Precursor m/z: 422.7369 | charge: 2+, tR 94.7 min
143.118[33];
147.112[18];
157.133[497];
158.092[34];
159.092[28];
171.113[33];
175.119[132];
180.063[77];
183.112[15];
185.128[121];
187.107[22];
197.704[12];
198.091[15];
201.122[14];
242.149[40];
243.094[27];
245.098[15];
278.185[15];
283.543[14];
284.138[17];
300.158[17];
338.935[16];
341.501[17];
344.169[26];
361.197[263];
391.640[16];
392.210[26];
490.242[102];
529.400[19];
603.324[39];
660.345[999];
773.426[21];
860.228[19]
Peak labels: 175.119 y1 +R, 361.197 y2 +W, 490.242 y3 +E, 603.324 y4 +L, 660.345 y5 +G, 773.426 y6 +L, 185.128 b2 +AL, 242.149 b3 +G, 158.092 y1-NH3, 344.169 y2-NH3, 157.133 a2, 143.118 int. LG-CO, 171.113 int. LG, 159.092 imm(W)
Assignment: ALGLEWR 99%
PTMs: none
Precursor mass error: -1.2 ppm
Backbone bonds with an ion: 6 of 6
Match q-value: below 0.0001

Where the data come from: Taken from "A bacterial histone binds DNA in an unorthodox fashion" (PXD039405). Experimental condition: organism: Bdellovibrio bacteriovorus; material: cells; extract: whole cell extract; method: Q Exactive, HCD, 120 min gradient. Enzymatic digestion was performed using trypsin. Precursors were fragmented using HCD.